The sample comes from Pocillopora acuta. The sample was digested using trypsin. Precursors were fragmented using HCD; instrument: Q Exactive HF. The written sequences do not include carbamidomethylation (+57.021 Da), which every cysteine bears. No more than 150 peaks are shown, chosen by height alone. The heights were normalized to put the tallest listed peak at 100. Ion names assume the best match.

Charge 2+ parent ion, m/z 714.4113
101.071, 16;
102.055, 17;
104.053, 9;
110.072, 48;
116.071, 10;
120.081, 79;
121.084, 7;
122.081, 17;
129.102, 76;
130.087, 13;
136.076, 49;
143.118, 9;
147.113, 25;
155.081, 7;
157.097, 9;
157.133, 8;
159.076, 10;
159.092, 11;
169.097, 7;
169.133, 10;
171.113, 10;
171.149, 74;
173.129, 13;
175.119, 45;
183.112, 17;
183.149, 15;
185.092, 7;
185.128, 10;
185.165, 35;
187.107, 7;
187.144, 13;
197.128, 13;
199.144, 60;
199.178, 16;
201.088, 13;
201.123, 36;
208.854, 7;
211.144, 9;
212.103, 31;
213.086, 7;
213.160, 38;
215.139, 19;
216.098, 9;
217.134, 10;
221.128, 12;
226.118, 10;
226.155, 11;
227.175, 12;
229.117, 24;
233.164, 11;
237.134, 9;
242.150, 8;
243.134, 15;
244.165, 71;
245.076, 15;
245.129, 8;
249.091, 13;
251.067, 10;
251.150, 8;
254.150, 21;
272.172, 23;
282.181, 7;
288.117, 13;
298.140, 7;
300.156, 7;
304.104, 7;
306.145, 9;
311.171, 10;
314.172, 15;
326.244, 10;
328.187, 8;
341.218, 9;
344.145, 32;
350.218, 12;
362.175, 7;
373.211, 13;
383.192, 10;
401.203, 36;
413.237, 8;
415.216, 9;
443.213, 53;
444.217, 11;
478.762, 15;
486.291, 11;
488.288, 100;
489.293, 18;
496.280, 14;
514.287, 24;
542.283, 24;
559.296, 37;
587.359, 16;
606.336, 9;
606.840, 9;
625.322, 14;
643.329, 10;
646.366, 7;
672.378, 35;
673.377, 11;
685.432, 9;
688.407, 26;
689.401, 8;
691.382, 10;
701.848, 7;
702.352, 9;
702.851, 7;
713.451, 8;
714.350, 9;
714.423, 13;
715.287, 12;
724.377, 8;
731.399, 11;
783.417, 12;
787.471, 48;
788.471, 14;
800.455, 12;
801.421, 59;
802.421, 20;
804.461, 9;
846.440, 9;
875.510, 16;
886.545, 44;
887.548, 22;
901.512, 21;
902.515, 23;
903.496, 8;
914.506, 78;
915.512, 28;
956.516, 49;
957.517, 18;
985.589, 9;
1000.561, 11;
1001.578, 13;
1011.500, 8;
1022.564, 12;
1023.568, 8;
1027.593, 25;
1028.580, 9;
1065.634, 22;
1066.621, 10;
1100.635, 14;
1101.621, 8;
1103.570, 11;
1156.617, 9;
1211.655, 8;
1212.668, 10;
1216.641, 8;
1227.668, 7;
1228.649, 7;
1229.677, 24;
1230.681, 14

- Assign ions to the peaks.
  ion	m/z
imm(E)	102.055
imm(F)	120.081
imm(F) isotope	121.084
y1-H2O	129.102
y1-NH3	130.087
y1	147.113
a2	171.149
b2	199.144
y2-H2O	226.155
y2	244.165
DVV internal	314.172
b3	328.187
VED internal	344.145
DVVV internal	413.237
a4	415.216
b4	443.213
b4 isotope	444.217
y4	488.288
y4 isotope	489.293
a5	514.287
b5	542.283
y5	587.359
y11-H2O^2+	606.336
y11-H2O^2+ isotope	606.840
y6	688.407
y7	787.471
y7 isotope	788.471
y8	886.545
y8 isotope	887.548
y10	1100.635
y11-H2O	1211.655
y11-H2O isotope	1212.668
y11	1229.677
y11 isotope	1230.681

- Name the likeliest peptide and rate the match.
  VVEDVVVTVPFPK (99%)

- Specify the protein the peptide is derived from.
  MHD domain-containing protein (PMEA_00032375, A0AAU9XXH7, Pocillopora meandrina), residues 302 to 314.